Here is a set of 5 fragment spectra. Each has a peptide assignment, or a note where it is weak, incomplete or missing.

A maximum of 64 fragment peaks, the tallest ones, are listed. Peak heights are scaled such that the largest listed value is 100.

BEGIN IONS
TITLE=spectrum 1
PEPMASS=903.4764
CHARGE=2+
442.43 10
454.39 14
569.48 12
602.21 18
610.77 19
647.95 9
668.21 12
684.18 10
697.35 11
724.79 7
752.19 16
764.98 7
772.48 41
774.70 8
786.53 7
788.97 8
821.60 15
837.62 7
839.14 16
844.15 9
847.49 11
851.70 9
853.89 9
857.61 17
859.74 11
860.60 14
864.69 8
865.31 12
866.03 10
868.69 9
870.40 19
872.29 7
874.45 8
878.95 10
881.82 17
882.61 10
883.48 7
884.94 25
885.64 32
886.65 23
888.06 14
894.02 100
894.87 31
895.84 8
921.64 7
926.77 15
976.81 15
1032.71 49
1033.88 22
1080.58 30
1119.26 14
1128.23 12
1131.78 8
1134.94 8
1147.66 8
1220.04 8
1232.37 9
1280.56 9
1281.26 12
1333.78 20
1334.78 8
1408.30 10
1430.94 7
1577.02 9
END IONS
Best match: EGGLDDSVFIAVKEIGR picked at isotope +1
Match confidence: good, 90%
Matched peaks: p-H2O++ at 894.02 | y(9) at 1032.71 | y(7) at 772.48 | y(8) at 885.64 | y(9) 13C at 1033.88 | y(12) at 1333.78 | y(12) 13C at 1334.78 | y(10) at 1131.78 | y(13)-H2O at 1430.94

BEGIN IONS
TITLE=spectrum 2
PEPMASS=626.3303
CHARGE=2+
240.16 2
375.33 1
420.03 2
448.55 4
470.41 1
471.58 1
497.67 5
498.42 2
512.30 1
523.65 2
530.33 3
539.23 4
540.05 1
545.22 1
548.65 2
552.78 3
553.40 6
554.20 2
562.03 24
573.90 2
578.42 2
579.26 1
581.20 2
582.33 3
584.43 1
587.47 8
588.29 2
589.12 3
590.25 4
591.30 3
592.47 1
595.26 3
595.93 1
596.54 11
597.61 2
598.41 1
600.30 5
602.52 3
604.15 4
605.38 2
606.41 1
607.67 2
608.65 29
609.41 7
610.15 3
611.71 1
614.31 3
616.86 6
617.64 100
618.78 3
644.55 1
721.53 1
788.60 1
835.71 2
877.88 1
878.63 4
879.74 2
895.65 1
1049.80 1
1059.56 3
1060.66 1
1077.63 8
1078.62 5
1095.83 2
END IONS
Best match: EQVGH(cam)IRAER
Match confidence: fair, 75%
Matched peaks: p-H2O++ at 617.64 | y(9)++ at 562.03 | b(9) at 1077.63 | b(9) 13C at 1078.62 | b(5)-H2O at 590.25 | b(9)-H2O at 1059.56 | y(6)++ at 420.03

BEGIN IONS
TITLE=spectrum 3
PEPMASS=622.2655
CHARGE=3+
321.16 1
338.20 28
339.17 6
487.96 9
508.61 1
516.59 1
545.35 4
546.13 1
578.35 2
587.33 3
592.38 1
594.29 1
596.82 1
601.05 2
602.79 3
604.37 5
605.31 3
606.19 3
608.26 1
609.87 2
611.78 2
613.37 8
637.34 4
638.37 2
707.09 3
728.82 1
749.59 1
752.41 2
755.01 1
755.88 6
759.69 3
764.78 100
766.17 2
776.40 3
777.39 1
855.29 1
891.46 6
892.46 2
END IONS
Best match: (cam)-SWSSRDDYSRDDYR
Match confidence: speculative, 35%
Matched peaks: b(12)++ at 764.78 | y(2) at 338.20 | y(7)++ at 487.96 | b(7) at 891.46 | y(8)++ at 545.35 | b(6) at 776.40 | b(11)++ at 707.09 | y(9)++ at 602.79 | b(7) 13C at 892.46 | b(6) 13C at 777.39

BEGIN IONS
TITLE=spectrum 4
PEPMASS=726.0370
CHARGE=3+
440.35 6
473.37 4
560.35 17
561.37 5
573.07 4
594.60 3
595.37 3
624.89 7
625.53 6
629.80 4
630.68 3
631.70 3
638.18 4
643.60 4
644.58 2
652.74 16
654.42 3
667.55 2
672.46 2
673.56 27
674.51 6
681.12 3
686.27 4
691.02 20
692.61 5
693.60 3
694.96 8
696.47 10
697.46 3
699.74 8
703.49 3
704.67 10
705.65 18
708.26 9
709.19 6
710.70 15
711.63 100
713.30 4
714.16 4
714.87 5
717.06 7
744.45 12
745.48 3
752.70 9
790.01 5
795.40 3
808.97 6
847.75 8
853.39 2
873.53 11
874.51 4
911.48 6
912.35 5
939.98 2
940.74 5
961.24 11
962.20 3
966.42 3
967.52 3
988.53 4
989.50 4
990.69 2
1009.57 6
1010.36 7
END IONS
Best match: (cam)-TPVKDRFSAEDEALSNIAR
Match confidence: good, 85%
Mass error: -1.3 ppm
Matched peaks: y(13)++ at 711.63 | y(6) or y(18)+++ at 673.56 | y(5) at 560.35 | b(11)++ at 652.74 | y(7) at 744.45 | y(17)++ at 961.24 | y(8) at 873.53 | b(12)-H2O++ or b(12)-NH3++ at 708.26 | b(13)++ at 752.70 | y(15)++ at 847.75 | y(5) 13C at 561.37 | y(4) at 473.37 | y(8) 13C at 874.51 | y(7) 13C at 745.48

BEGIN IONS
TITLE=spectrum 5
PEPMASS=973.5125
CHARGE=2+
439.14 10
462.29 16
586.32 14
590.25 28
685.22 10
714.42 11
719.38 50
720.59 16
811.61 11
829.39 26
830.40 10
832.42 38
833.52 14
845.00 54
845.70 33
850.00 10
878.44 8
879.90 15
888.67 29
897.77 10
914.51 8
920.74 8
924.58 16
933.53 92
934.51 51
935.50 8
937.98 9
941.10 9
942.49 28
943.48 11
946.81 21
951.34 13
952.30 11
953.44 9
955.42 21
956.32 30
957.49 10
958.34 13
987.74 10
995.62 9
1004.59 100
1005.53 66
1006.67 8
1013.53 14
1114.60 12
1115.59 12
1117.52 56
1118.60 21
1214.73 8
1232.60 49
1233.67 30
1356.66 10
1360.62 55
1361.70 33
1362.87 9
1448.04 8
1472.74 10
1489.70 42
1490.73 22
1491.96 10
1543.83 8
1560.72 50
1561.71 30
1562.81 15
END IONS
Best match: (cam)-LSKAEQDIATLEQSISR
Match confidence: good, 85%
Mass error: -0.6 ppm
Matched peaks: y(9) at 1004.59 | y(8) at 933.53 | y(9) 13C at 1005.53 | y(10) at 1117.52 | y(12) at 1360.62 | y(15)++ at 845.00 | y(8) 13C at 934.51 | y(6) at 719.38 | y(14) at 1560.72 | y(11) at 1232.60 | y(13) at 1489.70 | y(7) at 832.42 | y(12) 13C at 1361.70 | y(14) 13C at 1561.71 | y(11) 13C at 1233.67 | y(16)++ at 888.67 | y(5) at 590.25 | b(8) at 942.49 | b(7) at 829.39 | y(13) 13C at 1490.73 | y(10) 13C at 1118.60 | y(4) at 462.29 | y(7) 13C at 833.52 | b(5) at 586.32 | b(9) at 1013.53 | b(10) at 1114.60 | b(8) 13C at 943.48 | b(6) at 714.42 | b(7) 13C at 830.40 | b(4)-H2O at 439.14 | b(12) at 1356.66 | a(8) at 914.51

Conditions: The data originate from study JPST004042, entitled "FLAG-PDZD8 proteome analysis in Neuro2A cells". Species sampled: Mus musculus. Protein digestion was performed with trypsin. Mass spectrometer: LTQ Orbitrap. Fragment m/z values are accurate only to about 0.5.